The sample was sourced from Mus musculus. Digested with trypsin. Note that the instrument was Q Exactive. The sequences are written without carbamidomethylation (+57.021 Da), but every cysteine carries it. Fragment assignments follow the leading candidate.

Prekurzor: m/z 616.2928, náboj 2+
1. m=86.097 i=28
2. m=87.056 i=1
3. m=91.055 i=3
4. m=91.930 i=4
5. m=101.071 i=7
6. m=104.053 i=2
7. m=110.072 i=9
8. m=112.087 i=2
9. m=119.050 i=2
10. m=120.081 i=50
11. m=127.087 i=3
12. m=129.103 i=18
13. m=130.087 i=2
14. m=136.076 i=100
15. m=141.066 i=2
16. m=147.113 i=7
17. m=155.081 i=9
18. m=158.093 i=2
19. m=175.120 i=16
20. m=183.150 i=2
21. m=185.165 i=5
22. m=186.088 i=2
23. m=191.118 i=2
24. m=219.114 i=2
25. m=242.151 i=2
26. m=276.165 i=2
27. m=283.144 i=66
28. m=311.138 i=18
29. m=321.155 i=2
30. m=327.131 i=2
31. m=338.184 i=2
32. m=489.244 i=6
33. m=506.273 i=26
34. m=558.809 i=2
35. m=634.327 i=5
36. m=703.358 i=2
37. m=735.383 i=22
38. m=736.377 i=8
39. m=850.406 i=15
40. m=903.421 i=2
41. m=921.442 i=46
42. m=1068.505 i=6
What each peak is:
175.120	y1+ +R
338.184	y2+ +Y
506.273	y4+ +PA
634.327	y5+ +Q
735.383	y6+ +T
850.406	y7+ +D
921.442	y8+ +A
1068.505	y9+ +F
311.138	b2+ +YF
158.093	y1-NH3+
321.155	y2-NH3+
489.244	y4-NH3+
903.421	y8-H2O+
283.144	a2+
191.118	internal-FA-CO
219.114	internal-FA
101.071	imm. Q
112.087	imm. R-NH3
120.081	imm. F
136.076	imm. Y
First choice: YFADTQPAYR
How sure: confident
Chemical formula: C57H78N14O17; Theoretical neutral mass: 1230.5669 Da; Explained intensity: 77%; Bonds covered: 8 of 9; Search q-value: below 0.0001; Protein match: Volume-regulated anion channel subunit LRRC8A (Lrrc8a, Q80WG5); Residues: 9-18; Measured neutral mass: 1230.571 Da; Residues the ladder does not order: P7-A8